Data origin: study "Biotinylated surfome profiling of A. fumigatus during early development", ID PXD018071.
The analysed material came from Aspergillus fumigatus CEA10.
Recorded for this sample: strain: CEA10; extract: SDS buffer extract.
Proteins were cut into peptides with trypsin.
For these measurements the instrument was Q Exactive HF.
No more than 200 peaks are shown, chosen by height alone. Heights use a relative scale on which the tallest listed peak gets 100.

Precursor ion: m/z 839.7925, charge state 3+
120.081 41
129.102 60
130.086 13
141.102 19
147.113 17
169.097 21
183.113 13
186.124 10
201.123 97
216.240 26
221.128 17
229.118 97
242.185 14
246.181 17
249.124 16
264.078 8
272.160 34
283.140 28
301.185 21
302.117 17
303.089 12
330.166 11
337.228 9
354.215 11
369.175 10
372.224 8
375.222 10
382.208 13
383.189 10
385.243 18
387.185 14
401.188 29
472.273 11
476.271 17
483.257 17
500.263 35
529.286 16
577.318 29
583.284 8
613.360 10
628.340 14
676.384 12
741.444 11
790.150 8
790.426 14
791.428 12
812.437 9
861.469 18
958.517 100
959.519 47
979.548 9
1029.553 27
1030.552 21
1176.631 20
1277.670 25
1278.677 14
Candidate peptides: {"VETGIIKPGM[Oxidation]VVTFAPANVTTEVK": "98%"}
Mass error: -0.1 ppm
Bonds covered: 18 of 23
Order taken from the database: V1-E2, P8-V12
Peak assignments:
* 120.081 = Imm-F
* 129.102 = y1-H2O
* 130.086 = y1-NH3
* 141.102 = internal AP-CO
* 147.113 = y1
* 169.097 = internal AP
* 201.123 = a2
* 221.128 = internal TF-CO
* 229.118 = b2
* 242.185 = internal IK
* 246.181 = y2
* 249.124 = internal TF
* 272.160 = internal TGI
* 283.140 = internal PAN
* 302.117 = internal PGM[Oxidation]
* 330.166 = b3
* 369.175 = b4-H2O
* 375.222 = y3
* 382.208 = internal PANV
* 385.243 = internal TGII
* 387.185 = b4
* 401.188 = internal PGM[Oxidation]V
* 472.273 = a5
* 476.271 = y4
* 483.257 = internal PANVT
* 500.263 = b5
* 577.318 = y5
* 613.360 = b6
* 676.384 = y6
* 741.444 = b7
* 790.426 = y7
* 791.428 = y7 isotope
* 861.469 = y8
* 958.517 = y9
* 959.519 = y9 isotope
* 1029.553 = y10
* 1030.552 = y10 isotope
* 1176.631 = y11
* 1277.670 = y12
* 1278.677 = y12 isotope